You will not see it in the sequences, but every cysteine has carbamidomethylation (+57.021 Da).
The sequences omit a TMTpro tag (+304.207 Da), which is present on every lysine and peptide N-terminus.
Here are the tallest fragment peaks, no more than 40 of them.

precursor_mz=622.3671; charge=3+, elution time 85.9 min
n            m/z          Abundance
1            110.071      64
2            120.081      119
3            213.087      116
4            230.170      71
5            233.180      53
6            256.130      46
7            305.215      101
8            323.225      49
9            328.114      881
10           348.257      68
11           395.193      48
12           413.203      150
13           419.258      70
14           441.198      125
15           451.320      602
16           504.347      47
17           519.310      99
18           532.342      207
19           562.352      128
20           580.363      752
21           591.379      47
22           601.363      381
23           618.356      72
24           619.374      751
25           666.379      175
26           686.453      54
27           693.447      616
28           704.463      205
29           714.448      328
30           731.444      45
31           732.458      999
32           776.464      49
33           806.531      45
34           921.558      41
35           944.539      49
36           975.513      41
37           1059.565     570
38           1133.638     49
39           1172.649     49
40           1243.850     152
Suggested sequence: GGLSLPDDILEK (confidence 0.99)
Protein: A-kinase anchor protein 6 (Akap6, Q9WVC7) | Organism: Rattus norvegicus | Measured neutral mass: 1864.079 Da | Order taken from the database: G1-G2, P6-D7
Identified fragments: internal PD 213.087, whole tag 305.215, internal PDD 328.114, internal SLPD 413.203, b2 419.258, internal LPDD 441.198, y1 451.320, a3 504.347, b3 532.342, y2-H2O 562.352, y2 580.363, a4 591.379, b4-H2O 601.363, b4 619.374, y3 693.447, a5 704.463, b5-H2O 714.448, b5 732.458, y4 806.531, y5 921.558, b7 944.539, b8 1059.565, y7 1133.638, b9 1172.649

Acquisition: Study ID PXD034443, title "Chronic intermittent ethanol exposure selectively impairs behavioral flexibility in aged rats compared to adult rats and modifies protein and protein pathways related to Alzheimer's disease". This one is from Rattus norvegicus. Recorded for this sample: material: hippocampus; time: aged (70 weeks old at start); tmt mix: ethanol gavage and water gavage rats; fraction: 2. The protease here was trypsin. Acquisition instrument: Q Exactive HF.